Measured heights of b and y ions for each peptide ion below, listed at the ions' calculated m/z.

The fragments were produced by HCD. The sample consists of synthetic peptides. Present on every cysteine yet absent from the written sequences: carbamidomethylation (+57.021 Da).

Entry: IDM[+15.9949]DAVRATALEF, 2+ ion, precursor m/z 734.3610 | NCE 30
* [166.0863, 62] (y1)
* [229.1183, 16] (b2)
* [295.1288, 21] (y2)
* [376.1537, 13] (b3)
* [408.2129, 8] (y3)
* [409.1973, 5] (b7++)
* [444.7158, 10] (b8++)
* [479.2500, 3] (y4)
* [491.1806, 10] (b4)
* [495.2397, 25] (b9++)
* [530.7582, 41] (b10++)
* [562.2177, 8] (b5)
* [587.3002, 7] (b11++)
* [651.8215, 5] (b12++)
* [661.2861, 3] (b6)
* [807.4359, 26] (y7)
* [817.3873, 11] (b7)
* [888.4244, 11] (b8)
* [906.5043, 16] (y8)
* [977.5414, 13] (y9)
* [989.4720, 23] (b9)
* [1060.5092, 100] (b10)
* [1092.5684, 20] (y10)
* [1173.5933, 84] (b11)
* [1239.6038, 13] (y11)
* [1302.6359, 25] (b12)
* [1354.6307, 8] (y12)

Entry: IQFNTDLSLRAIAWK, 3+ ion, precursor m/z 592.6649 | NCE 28
* [147.1128, 5] (y1)
* [242.1499, 22] (b2)
* [333.1921, 4] (y2)
* [389.2183, 3] (b3)
* [404.2292, 3] (y3)
* [472.7874, 2] (y8++)
* [529.3295, 6] (y9++)
* [586.8430, 3] (y10++)
* [637.3668, 6] (y11++)
* [694.3882, 15] (y12++)
* [767.9225, 100] (y13++)
* [815.4410, 1] (b14++)
* [831.9517, 16] (y14++)
* [857.5356, 2] (y7)
* [944.5676, 2] (y8)
* [1172.6786, 1] (y10)

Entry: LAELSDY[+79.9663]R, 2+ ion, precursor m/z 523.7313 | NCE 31
* [175.1190, 6] (y1)
* [185.1284, 72] (b2)
* [310.6074, 19] (y4++)
* [314.1711, 44] (b3)
* [367.1495, 4] (y5++)
* [418.1486, 60] (y2)
* [427.2551, 3] (b4)
* [431.6707, 1] (y6++)
* [533.1755, 21] (y3)
* [620.2076, 100] (y4)
* [733.2916, 71] (y5)
* [862.3342, 54] (y6)
* [933.3713, 46] (y7)

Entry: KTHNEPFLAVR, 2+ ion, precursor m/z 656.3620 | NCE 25
* [175.1190, 11] (y1)
* [230.1499, 4] (b2)
* [274.1874, 2] (y2)
* [345.2245, 4] (y3)
* [367.2088, 10] (b3)
* [481.2518, 4] (b4)
* [519.7720, 2] (b9++)
* [541.7907, 100] (y9++)
* [569.3062, 2] (b10++)
* [592.3146, 75] (y10++)
* [610.2944, 12] (b5)
* [702.4297, 40] (y6)
* [831.4723, 17] (y7)
* [945.5153, 32] (y8)
* [967.4996, 3] (b8)
* [1038.5367, 3] (b9)
* [1082.5741, 14] (y9)
* [1137.6051, 6] (b10)
* [1183.6218, 7] (y10)

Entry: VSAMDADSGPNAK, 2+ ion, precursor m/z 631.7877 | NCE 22
* [147.1128, 8] (y1)
* [187.1077, 30] (b2)
* [218.1499, 5] (y2)
* [258.1448, 29] (b3)
* [389.1853, 18] (b4)
* [429.2456, 12] (y4)
* [486.2671, 19] (y5)
* [503.2189, 13] (y10++)
* [504.2122, 21] (b5)
* [538.7375, 45] (y11++)
* [573.2991, 27] (y6)
* [575.2494, 9] (b6)
* [582.2535, 31] (y12++)
* [688.3260, 43] (y7)
* [690.2763, 12] (b7)
* [759.3632, 46] (y8)
* [777.3083, 6] (b8)
* [834.3298, 4] (b9)
* [874.3901, 100] (y9)
* [1005.4306, 55] (y10)
* [1045.4255, 3] (b11)
* [1076.4677, 58] (y11)
* [1116.4626, 7] (b12)
* [1163.4998, 24] (y12)

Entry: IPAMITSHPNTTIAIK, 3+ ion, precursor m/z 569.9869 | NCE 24
* [147.1128, 8] (y1)
* [211.1441, 17] (b2)
* [282.1812, 4] (b3)
* [413.2217, 4] (b4)
* [426.2258, 4] (b8++)
* [429.2582, 33] (y8++)
* [591.8275, 17] (y11++)
* [648.3695, 29] (y12++)
* [713.8898, 42] (y13++)
* [714.3855, 25] (b7)
* [724.8820, 8] (b14++)
* [749.4083, 100] (y14++)
* [797.9347, 92] (y15++)
* [851.4444, 8] (b8)
* [857.5091, 12] (y8)

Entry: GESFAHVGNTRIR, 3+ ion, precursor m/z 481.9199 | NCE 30
* [175.1190, 7] (y1)
* [187.0713, 28] (b2)
* [274.1034, 10] (b3)
* [288.2030, 2] (y2)
* [358.7117, 13] (y6++)
* [393.1825, 2] (b8++)
* [408.2459, 23] (y7++)
* [476.7754, 54] (y8++)
* [512.2939, 69] (y9++)
* [585.8282, 39] (y10++)
* [629.3442, 100] (y11++)
* [716.4162, 6] (y6)
* [815.4846, 4] (y7)

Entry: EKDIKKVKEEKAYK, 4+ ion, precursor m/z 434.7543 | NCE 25
* [147.1128, 9] (y1)
* [258.1448, 3] (b2)
* [319.6790, 11] (y5++)
* [373.1718, 22] (b3)
* [374.8888, 7] (y9+++)
* [381.2133, 5] (y3)
* [417.5871, 3] (y10+++)
* [448.2478, 4] (y7++)
* [455.2818, 100] (y11+++)
* [493.6241, 12] (y12+++)
* [497.7820, 11] (y8++)
* [509.3082, 4] (y4)
* [530.6348, 15] (b13+++)
* [549.8295, 4] (b9++)
* [561.8295, 19] (y9++)
* [614.3508, 4] (b5)
* [625.8770, 7] (y10++)
* [767.3934, 3] (y6)

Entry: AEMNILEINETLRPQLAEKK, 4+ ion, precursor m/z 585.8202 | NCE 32
* [147.1128, 30] (y1)
* [201.0870, 33] (b2)
* [275.2078, 22] (y2)
* [332.1275, 6] (b3)
* [404.2504, 7] (y3)
* [438.2576, 3] (y11+++)
* [446.1704, 19] (b4)
* [475.2875, 5] (y4)
* [476.2719, 3] (y12+++)
* [485.2956, 9] (y8++)
* [541.8376, 19] (y9++)
* [559.2545, 35] (b5)
* [592.3615, 50] (y10++)
* [656.8828, 46] (y11++)
* [672.3385, 15] (b6)
* [713.9042, 100] (y12++)
* [770.4463, 38] (y13++)
* [801.3811, 16] (b7)
* [813.4828, 8] (y7)
* [834.9676, 41] (y14++)
* [891.5096, 23] (y15++)
* [914.4652, 4] (b8)
* [1005.0731, 3] (y17++)